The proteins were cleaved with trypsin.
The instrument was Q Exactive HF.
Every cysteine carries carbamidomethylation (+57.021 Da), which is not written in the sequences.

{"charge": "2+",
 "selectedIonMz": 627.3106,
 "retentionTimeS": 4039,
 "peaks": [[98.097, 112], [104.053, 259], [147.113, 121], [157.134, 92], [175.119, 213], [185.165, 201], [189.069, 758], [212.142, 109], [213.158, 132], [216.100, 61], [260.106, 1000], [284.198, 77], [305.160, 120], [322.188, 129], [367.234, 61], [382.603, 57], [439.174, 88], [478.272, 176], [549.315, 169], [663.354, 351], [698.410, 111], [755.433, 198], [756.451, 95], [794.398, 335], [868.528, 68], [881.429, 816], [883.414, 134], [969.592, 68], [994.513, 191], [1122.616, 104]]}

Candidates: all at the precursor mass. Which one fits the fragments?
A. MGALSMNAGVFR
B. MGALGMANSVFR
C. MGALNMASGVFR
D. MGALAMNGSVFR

The answer is A. Ion types: b and y; matched: 10 for A, 6 for B, 7 for C and 6 for D.

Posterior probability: 0.99
Fragment annotation:
104.053  immonium M
175.119  y1
189.069  b2
260.106  b3
305.160  y2-NH3
322.188  y2
478.272  y4
549.315  y5
663.354  y6
794.398  y7
881.429  y8
994.513  y9